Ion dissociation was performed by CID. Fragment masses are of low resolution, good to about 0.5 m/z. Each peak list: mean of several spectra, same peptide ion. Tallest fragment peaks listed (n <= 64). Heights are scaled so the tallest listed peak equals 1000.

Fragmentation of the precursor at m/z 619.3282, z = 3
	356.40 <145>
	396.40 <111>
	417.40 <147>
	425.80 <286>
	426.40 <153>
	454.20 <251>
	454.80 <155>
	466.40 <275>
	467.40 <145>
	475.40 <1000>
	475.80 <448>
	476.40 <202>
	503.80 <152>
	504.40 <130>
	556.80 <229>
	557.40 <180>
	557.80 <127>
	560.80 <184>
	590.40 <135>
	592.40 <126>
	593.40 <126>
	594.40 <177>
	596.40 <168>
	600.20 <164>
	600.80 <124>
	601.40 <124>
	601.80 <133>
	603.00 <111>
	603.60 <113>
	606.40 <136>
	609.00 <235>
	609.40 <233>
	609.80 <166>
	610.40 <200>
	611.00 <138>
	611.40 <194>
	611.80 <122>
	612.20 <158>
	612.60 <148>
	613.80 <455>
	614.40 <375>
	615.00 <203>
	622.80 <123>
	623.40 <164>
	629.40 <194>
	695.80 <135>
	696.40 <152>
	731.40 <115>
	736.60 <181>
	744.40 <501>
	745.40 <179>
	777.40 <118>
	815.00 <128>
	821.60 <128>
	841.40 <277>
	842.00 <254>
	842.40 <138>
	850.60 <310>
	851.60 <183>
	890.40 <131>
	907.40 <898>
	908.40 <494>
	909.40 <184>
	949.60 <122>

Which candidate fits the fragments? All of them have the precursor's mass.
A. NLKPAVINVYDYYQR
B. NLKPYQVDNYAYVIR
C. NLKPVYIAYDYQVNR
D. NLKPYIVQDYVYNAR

It is A, NLKPAVINVYDYYQR. Looking at matched b and y ions, we get 20 for A, 5 for B, 3 for C and 4 for D.

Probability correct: 99%
Peak identities: 356.40 b3+; 425.80 b8++; 466.40 y3+ or b9-H2O++; 475.40 b9++; 503.80 y7++; 560.80 y8++; 613.80 parent-H2O+++; 614.40 b11++; 623.40 b6+; 629.40 y4+; 736.60 b7+; 744.40 y5+; 745.40 y5+ M+1; 815.00 y13++; 850.60 b8+; 851.60 b8+ M+1; 890.40 y6-NH3+; 907.40 y6+; 908.40 y6+ M+1; 949.60 b9+